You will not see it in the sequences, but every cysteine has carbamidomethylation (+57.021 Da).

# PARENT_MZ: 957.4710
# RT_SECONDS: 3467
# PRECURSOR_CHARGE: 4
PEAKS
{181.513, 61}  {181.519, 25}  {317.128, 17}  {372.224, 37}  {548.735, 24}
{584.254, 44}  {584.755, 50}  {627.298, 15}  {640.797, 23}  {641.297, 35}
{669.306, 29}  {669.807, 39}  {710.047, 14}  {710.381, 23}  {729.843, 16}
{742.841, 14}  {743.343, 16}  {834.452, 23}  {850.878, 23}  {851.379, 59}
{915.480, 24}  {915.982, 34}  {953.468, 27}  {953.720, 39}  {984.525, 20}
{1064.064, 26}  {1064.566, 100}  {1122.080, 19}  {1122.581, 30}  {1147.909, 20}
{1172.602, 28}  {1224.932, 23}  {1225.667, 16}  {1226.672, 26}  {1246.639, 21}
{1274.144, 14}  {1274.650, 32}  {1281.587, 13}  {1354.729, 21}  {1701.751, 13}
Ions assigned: 372.224 [y4], 984.525 [y9], 1225.667 [y12], 915.480 [y17++], 1064.064 [y20++], 1274.144 [y24++], 317.128 [b3], 548.735 [b10++], 584.254 [b11++], 640.797 [b12++], 669.306 [b13++], 742.841 [b14++], 850.878 [b16++], 584.755 [b11++ 13C], 641.297 [b12++ 13C], 669.807 [b13++ 13C], 743.343 [b14++ 13C], 915.982 [y17++ 13C], 1274.650 [y24++ 13C]
Proposed peptide: GVCAYAHHAEALGFTDPTVYAEIQGALHFLNTPGAK
Confidence: fairly high
Molecular formula: C173H256N46O51S; Calculated mass: 3825.8573 Da; Share of listed intensity explained: 46%; Precursor neutral mass: 3825.855 Da; Order not shown by the fragments: G1-C3, A4-E10, T15-D16, P17-V19, Y20-Q24, G25-L27, H28-T32, P33-K36

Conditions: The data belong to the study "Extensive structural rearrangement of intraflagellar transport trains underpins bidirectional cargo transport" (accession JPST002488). Organism: Chlamydomonas reinhardtii. Digestion of the proteins employed trypsin. The experiment used Orbitrap Eclipse as its mass spectrometer.